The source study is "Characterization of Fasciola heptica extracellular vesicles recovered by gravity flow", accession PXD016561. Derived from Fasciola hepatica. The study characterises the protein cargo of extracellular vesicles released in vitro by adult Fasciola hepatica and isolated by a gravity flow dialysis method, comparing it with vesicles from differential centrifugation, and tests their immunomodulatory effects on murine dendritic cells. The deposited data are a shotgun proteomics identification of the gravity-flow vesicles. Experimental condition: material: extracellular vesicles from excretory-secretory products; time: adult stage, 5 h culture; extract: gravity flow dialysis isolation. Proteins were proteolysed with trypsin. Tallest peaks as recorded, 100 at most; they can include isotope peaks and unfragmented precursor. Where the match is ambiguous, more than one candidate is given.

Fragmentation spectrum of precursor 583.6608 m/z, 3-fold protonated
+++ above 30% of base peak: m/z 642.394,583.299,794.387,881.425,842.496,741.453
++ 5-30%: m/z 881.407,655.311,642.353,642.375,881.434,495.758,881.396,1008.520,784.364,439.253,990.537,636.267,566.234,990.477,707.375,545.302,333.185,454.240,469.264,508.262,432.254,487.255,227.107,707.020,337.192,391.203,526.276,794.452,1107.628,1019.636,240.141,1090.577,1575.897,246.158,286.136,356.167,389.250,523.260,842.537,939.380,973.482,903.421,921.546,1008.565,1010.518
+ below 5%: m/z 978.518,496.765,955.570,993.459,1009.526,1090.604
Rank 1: HAFLGGPNITVPIVEGK - 99%
Modified residues: none | Formula: C81H129N21O22 | Calculated mass: 1747.9621 Da | Mass error: -0.9 ppm | Share of listed intensity explained: 34% | Backbone bonds with an ion: 8 of 16 | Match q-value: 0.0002 | Protein: UPF0047 protein YjbQ (D915_000049, A0A4E0S3L7) | Position in protein: 100-116
Peak labels: y4 = 432.254 | y6 +PI = 642.375 | y7 +V = 741.453 | y8 +T = 842.496 | y9 +I = 955.570 | b3 +HAF = 356.167 | b4 +L = 469.264 | b5 +G = 526.276 | b8 +GPN = 794.387 | b9 2+ +I = 454.240 | b10 +T = 1008.520 | b5-H2O = 508.262 | b10-H2O 2+ = 495.758 | b11-NH3 = 1090.577 | b11-H2O 2+ = 545.302 | int VEG = 286.136 | int PIVE = 439.253 | b10 isotope = 1009.526